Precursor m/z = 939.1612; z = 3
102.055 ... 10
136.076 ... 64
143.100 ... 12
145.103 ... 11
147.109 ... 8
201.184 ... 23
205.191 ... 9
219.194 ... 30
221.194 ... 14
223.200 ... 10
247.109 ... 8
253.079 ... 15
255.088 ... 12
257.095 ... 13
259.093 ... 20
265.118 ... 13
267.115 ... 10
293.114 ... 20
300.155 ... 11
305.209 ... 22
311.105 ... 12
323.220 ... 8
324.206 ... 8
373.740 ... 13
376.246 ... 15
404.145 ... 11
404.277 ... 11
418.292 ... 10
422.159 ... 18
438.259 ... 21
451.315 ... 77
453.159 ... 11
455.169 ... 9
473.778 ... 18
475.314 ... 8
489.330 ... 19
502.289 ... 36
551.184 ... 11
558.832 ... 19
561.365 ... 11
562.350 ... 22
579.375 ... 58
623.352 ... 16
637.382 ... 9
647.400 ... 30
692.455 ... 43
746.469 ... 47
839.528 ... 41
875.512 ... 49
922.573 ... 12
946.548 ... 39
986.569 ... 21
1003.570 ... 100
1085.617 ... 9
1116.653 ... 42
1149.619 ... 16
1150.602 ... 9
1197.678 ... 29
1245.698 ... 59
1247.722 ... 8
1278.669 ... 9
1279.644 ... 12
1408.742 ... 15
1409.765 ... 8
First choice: [+304.2054]-ALSAVEAGIEYEEYM[+15.9949]FLQK[+304.2054] (99%)
Calculated monoisotopic mass: 2814.4611 Da; Bonds covered: 17 of 18; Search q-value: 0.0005; Source protein: Transmembrane protein (PTTT1_LOCUS52341, A0A8J9SJJ0); Protein positions: 134-152; Organism: Phaeodactylum tricornutum
Interpreted peaks:
mz,ion
102.055,E immonium
136.076,Y immonium
259.093,int(EE)
265.118,int(EY-CO)
293.114,int(EY)
300.155,int(AVE)
305.209,tag ion
311.105,int(YM[+15.9949])
376.246,b1
451.315,y1
489.330,b2
561.365,y2-H2O
562.350,y2-NH3
579.375,y2
647.400,b4
692.455,y3
746.469,b5
839.528,y4
875.512,b6
946.548,b7
986.569,y5
1003.570,b8
1116.653,b9
1149.619,y6
1245.698,b10
1278.669,y7
1408.742,b11

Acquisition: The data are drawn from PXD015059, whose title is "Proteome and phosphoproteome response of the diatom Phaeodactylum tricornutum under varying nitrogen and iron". Source organism: Phaeodactylum tricornutum. Conditions of this sample: material: cells. Cleavage enzyme: trypsin. The mass spectrometer was LTQ Orbitrap Velos.